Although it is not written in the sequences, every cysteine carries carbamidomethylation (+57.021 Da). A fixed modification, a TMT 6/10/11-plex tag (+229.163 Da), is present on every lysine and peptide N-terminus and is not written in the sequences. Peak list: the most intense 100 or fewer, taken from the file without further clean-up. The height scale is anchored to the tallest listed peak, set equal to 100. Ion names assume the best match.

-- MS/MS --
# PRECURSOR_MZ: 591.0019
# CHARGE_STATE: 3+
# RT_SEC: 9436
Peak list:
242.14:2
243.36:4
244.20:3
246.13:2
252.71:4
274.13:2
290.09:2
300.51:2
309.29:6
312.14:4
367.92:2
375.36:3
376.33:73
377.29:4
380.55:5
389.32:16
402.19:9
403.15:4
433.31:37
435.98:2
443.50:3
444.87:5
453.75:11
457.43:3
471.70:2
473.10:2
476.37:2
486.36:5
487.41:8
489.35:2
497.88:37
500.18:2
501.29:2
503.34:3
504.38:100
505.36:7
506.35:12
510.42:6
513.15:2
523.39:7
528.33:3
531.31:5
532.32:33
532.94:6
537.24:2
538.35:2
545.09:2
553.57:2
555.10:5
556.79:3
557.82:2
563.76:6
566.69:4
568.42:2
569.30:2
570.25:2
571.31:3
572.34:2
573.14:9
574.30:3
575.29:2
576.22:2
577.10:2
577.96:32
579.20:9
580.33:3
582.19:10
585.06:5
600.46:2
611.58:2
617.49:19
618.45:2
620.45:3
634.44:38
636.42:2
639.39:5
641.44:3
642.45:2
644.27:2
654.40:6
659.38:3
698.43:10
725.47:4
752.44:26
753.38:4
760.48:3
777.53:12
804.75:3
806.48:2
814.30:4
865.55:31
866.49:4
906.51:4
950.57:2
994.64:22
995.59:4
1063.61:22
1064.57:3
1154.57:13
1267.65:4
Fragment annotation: 376.33 y1 +K, 504.38 y2 +Q, 617.49 y3 +L, 777.53 y4 +C, 389.32 y4(2+), 906.51 y5 +E, 453.75 y5(2+), 510.42 y6(2+) +L, 476.37 b2 +M[Oxidation]V, 639.39 b3 +Y, 752.44 b4 +L, 865.55 b5 +L, 433.31 b5(2+), 994.64 b6 +E, 497.88 b6(2+), 1154.57 b7 +C, 577.96 b7(2+), 1267.65 b8 +L, 634.44 b8(2+), 486.36 y2-H2O, 487.41 y2-NH3, 760.48 y4-NH3, 505.36 y2 13C, 618.45 y3 13C, 753.38 b4 13C, 866.49 b5 13C, 995.59 b6 13C
Peptide call: M[Oxidation]VYLLECLQK
Confidence: 99%
Other possibilities: nothing close
Monoisotopic mass: 1769.9825 Da | Mass error: +0.7 ppm | Intensity explained: 63% | Bonds covered: 8 of 9 | Source protein: Probable ATP-dependent RNA helicase DDX41 (DDX41, Q9UJV9) | Location: 421-430 | Species: Homo sapiens

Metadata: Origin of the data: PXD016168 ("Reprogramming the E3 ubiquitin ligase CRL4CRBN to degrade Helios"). Source organism: Homo sapiens. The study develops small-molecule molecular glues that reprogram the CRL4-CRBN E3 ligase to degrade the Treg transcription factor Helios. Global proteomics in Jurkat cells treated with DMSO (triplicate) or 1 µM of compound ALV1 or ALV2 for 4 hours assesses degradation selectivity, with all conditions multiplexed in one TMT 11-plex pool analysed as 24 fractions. The sample: run type: fraction series; strain: Jurkat; material: cells; health: T-cell acute lymphoblastic leukemia cell line; time: 4 hours; tmt channels: vehicle (DMSO) x3, ALV1 1 µM, ALV2 1 µM; fraction: 23. Proteolysis was carried out with trypsin. For these measurements the instrument was Orbitrap Fusion Lumos and fragmentation was done by CID. MS2 resolution: low (0.5 m/z tolerance).